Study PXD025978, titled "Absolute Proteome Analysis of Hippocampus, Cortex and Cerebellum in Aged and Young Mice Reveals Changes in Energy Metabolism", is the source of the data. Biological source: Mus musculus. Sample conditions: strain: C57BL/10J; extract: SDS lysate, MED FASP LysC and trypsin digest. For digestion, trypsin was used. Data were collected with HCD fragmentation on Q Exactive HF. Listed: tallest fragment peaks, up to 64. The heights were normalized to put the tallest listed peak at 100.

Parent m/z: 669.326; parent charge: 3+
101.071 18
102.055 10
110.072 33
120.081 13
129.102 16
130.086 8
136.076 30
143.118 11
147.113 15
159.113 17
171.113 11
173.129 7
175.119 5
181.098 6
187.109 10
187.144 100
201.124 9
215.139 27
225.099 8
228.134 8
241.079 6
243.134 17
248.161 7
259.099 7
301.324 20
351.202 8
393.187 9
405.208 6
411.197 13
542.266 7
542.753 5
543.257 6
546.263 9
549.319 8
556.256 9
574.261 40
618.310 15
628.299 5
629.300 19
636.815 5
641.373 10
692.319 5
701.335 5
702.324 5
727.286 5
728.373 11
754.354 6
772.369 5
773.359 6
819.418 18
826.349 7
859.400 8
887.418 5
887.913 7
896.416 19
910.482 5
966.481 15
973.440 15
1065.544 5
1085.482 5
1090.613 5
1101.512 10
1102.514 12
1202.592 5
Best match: TLSGNIDCHVFPFSHFGK
Probability correct: 90%
Mods: none; Formula: C92H132N24O25S; Theoretical neutral mass: 2004.9516 Da; Matched intensity: 38%; Protein match: Palmitoyl thioesterase CPT1C (Cpt1c, Q8BGD5); Residues the ladder does not order: T1-L2, S3-H9, P12-H15, F16-G17
Matched peaks: 147.113: y1; 351.202: y3; 819.418: y7; 966.481: y8; 1065.544: y9; 896.416: y16(2+); 215.139: b2; 129.102: y1-18; 130.086: y1-17; 187.109: y2-17; 887.418: y16-18(2+); 187.144: a2; 110.072: immonium H; 120.081: immonium F; 887.913: y16-18(2+) 13C